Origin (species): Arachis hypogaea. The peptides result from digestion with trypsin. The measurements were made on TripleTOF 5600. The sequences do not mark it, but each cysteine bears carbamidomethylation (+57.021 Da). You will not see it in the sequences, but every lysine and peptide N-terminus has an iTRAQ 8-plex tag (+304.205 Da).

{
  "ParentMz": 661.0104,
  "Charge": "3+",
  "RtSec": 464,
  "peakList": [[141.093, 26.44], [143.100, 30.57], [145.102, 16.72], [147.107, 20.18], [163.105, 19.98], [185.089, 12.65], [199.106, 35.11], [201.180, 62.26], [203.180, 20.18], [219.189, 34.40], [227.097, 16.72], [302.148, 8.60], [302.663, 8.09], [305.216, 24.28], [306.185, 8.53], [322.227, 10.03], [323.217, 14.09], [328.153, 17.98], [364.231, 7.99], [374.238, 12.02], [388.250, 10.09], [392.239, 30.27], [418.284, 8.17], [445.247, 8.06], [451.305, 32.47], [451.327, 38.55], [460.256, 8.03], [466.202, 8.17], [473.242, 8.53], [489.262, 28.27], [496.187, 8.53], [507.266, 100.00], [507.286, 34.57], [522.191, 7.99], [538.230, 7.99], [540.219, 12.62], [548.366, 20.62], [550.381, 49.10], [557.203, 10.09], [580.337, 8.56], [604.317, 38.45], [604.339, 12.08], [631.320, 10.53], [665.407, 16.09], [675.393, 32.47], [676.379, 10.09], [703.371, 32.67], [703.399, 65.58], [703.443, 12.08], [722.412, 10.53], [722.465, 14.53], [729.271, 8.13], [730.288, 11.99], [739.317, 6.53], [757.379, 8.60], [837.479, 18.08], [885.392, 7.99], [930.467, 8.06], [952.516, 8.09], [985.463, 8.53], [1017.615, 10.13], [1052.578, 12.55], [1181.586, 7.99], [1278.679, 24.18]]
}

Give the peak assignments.
y2: 550.381
y3: 665.407
y8: 1181.586
b1: 392.239
b2: 507.266
b3: 604.317
b2-H2O: 489.262

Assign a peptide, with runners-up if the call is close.
SDPVPETNDGDVK
Estimated probability: 99%

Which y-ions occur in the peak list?
y2, y3 and y8.

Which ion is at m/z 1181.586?
m/z 1181.586 = y8; the last 8 residues (ETNDGDVK), charge 1+.